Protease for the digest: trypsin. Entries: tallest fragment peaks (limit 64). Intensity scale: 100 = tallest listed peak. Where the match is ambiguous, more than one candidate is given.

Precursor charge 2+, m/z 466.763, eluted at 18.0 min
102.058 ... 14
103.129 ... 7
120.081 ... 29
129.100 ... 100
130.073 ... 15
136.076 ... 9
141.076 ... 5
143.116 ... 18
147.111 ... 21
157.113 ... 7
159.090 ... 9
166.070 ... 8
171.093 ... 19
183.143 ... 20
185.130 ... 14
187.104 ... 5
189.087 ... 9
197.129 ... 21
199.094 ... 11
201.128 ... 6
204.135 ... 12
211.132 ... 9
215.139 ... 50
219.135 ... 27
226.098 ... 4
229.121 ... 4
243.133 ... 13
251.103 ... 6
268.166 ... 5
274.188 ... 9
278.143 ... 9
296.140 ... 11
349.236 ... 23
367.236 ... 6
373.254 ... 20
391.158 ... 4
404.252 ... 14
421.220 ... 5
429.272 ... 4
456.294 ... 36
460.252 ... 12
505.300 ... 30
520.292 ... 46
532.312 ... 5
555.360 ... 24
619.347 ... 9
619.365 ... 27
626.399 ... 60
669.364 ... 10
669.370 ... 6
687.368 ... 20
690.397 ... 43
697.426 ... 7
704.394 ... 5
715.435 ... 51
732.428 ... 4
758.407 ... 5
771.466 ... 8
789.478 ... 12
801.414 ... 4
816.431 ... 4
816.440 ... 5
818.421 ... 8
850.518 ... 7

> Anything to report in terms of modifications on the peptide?
Yes, as follows: oxidation on M5.

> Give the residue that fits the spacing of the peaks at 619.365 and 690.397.
Observed difference: 71.032. Matching residue: alanine (A). Residue mass: 71.037.

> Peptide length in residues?
Peptide length = 8 residues.

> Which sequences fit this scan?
{"ELAVM[Oxidation]VVR": "confident, 99%"}

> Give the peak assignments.
626.399	y6-64
215.139	a2
520.292	y4
690.397	y6
456.294	y4-64
619.365	y5
555.360	y5-64
373.254	y3
243.133	b2
274.188	y2
758.407	b7